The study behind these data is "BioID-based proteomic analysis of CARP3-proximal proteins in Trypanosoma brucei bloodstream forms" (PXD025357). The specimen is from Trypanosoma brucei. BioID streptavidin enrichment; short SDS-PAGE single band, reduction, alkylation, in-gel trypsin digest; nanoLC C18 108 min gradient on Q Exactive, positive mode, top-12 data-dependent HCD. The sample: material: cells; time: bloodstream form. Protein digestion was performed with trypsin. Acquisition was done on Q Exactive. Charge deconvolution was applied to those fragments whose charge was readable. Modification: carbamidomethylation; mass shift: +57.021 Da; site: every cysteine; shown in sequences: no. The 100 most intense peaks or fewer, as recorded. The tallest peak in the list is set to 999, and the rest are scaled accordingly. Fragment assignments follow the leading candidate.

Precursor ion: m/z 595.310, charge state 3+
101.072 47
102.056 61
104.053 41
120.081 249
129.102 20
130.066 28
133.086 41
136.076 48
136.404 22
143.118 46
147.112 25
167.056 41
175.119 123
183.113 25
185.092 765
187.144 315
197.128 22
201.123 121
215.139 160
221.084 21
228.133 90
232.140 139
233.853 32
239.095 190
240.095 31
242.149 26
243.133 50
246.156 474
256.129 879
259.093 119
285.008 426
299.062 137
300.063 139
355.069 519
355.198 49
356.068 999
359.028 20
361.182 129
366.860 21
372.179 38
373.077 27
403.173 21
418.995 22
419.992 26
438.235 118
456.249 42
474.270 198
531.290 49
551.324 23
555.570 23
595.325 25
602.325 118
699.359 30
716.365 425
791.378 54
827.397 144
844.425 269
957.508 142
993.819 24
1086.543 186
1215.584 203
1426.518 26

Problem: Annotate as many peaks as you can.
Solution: 175.119 (y1 +R), 246.156 (y2 +A), 361.182 (y3 +D), 474.270 (y4 +L), 602.325 (y5 +Q), 716.365 (y6 +N), 844.425 (y7 +Q), 957.508 (y8 +L), 1086.543 (y9 +E), 1215.584 (y10 +E), 185.092 (b2 +[+42.0106]-AA), 256.129 (b3 +A), 355.198 (b4 +V), 456.249 (b5 +T), 827.397 (y7-17), 438.235 (b5-18), 551.324 (b6-18), 228.133 (a3), 183.113 (int. VT-18), 187.144 (int. TI-28), 197.128 (int. TI-18), 201.123 (int. VT), 215.139 (int. TI), 242.149 (int. LQ), 243.133 (int. IE), 259.093 (int. EE), 372.179 (int. IEE), 101.072 (immonium Q), 102.056 (immonium E)

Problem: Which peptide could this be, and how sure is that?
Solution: [+42.0106]-AAAVTIEELQNQLDAR
Confidence: 0.99

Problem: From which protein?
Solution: DUF4201 domain-containing protein (Tb11.02.0210, Q386P9), residues 2 to 17.

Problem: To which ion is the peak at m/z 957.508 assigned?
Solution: You are looking at y8 at m/z 957.508, which corresponds to the last 8 residues (LQNQLDAR), charge 1+.

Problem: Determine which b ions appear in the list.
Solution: b2, b3, b4 and b5.